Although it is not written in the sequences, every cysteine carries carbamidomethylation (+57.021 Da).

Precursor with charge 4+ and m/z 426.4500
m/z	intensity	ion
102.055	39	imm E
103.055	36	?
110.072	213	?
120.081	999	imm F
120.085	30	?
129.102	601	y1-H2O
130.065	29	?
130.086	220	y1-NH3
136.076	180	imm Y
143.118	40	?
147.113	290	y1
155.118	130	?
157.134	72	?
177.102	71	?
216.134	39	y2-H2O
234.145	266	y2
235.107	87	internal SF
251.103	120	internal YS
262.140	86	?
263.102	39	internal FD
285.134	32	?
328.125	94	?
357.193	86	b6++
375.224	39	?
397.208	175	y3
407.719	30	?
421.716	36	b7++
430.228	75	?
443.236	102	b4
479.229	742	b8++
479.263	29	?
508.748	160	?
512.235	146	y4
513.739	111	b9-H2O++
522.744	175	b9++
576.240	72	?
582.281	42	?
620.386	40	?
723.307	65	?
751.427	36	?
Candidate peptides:
* ARSQNREDSFDYSK	99%
Modified residues: none | Calculated monoisotopic mass: 1701.7707 Da | Precursor error: +0.1 ppm | Intensity explained: 76% | Backbone bonds with an ion: 9 of 13 | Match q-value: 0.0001 | Order taken from the database: A1-Q4, N5-R6

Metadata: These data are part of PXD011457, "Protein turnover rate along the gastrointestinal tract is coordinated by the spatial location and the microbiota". The sample originates from Mus musculus. The sample: fraction: SAX fraction pH 3. Proteins were proteolysed with trypsin. Precursors were fragmented using HCD.